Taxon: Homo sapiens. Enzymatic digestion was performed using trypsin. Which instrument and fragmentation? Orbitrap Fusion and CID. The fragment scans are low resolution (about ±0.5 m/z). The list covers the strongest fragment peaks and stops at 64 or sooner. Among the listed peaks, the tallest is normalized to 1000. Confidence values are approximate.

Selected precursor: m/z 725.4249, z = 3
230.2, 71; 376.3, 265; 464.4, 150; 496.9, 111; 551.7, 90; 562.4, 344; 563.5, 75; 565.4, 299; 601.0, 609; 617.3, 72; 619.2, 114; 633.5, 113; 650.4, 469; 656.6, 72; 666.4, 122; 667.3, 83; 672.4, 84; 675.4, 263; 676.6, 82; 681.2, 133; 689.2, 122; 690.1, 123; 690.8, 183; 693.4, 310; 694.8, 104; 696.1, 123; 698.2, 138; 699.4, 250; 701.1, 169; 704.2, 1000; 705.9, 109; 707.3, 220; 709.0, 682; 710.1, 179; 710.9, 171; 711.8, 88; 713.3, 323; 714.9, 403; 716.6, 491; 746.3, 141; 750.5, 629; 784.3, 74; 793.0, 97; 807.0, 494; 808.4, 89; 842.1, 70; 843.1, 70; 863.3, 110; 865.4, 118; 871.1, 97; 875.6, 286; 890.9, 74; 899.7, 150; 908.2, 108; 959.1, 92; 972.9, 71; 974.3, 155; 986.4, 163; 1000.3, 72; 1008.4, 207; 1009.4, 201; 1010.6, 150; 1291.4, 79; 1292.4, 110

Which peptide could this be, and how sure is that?
(+229.16)-K(+229.16)FEEHAVEALWK(+229.16)
Assignment confidence: 0.99

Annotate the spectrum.
| m/z | ion |
|---|---|
| 750.5 | b9^2 |
| 601.0 | b6^2 |
| 807.0 | b10^2 |
| 716.6 | b2-H2O |
| 650.4 | b7^2 |
| 714.9 | b8^2 |
| 562.4 | y2 |
| 565.4 | b5^2 |
| 875.6 | y5 |
| 376.3 | y1 |
| 675.4 | y3 |
| 746.3 | y4 |
| 496.9 | b4^2 |
| 705.9 | b8-H2O^2 |
| 676.6 | y3 13C |
| 563.5 | y2 13C |
| 890.9 | b11-H2O^2 |
| 656.6 | y9^2 |

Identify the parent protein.
Tuberin (TSC2, P49815), residues 72 to 83.